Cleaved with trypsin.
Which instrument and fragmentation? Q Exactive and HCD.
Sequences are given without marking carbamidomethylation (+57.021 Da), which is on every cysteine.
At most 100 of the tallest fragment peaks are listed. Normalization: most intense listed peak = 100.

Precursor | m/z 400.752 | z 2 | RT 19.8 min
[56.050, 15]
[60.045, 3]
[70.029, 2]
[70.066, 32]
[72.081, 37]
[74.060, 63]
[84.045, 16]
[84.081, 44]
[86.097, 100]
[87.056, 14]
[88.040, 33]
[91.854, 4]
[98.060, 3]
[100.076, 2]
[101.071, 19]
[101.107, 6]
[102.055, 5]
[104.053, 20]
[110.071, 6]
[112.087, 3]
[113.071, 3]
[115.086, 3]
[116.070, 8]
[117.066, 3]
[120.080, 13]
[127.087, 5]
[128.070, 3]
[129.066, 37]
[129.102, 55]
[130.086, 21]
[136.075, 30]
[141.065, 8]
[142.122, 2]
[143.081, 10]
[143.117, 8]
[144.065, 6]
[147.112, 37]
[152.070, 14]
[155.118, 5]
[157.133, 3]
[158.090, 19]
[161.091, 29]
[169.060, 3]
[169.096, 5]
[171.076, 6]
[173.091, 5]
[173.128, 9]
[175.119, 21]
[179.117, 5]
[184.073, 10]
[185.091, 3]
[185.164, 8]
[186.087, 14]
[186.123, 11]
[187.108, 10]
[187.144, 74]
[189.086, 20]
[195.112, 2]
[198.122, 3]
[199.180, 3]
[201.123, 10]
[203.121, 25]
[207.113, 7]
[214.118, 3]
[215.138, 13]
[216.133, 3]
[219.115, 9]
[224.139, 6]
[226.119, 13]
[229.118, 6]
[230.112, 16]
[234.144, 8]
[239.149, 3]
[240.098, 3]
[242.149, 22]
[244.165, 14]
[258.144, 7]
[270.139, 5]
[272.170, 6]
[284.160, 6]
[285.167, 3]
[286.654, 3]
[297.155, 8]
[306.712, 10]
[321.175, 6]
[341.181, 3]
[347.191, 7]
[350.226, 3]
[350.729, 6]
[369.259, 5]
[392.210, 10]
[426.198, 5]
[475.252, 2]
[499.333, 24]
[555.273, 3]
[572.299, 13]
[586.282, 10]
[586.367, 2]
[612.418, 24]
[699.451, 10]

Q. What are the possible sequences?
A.
- TSLVRPK: probable

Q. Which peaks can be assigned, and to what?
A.
immonium S: 60.045
immonium P: 70.066
immonium V: 72.081
a1: 74.060
immonium K-17: 84.081
immonium L/I: 86.097
immonium K: 101.107
immonium R-17: 112.087
y1-18: 129.102
y1-17: 130.086
y1: 147.112
a2: 161.091
b2-18: 171.076
b2: 189.086
y2: 244.165
b3-18: 284.160
y5(2+): 306.712
y6(2+): 350.226
int. LVR: 369.259
y4: 499.333
y5: 612.418
y6: 699.451